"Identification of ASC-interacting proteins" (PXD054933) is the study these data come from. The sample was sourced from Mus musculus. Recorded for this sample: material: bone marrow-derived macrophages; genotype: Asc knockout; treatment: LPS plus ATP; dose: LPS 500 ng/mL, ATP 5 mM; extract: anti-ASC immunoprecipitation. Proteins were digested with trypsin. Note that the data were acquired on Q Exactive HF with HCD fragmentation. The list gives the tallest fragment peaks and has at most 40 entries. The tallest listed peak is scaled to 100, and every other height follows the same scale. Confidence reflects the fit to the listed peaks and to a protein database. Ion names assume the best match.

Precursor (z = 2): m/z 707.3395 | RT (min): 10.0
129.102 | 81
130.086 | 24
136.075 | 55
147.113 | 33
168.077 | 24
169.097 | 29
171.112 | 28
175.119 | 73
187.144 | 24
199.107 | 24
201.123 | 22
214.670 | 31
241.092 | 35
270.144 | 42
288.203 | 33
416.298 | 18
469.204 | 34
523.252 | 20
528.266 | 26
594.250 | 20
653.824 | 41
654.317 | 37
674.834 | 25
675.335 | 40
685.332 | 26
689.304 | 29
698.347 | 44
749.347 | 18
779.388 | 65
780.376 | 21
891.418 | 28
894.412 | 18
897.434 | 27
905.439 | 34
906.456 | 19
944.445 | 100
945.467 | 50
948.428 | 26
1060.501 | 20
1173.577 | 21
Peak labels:
| m/z | ion |
|---|---|
| 175.119 | y(1) +R |
| 945.467 | y(10) |
| 1060.501 | y(11) +D |
| 1173.577 | y(12) +L |
| 241.092 | b(2) +H[Oxidation]S |
| 469.204 | b(4) +LD |
Proposed peptides:
1. H[Oxidation]SLDASQGTATGPR, probability 0.35
2. another sequence or form, probability 0.65
Neutral mass: 1412.664 Da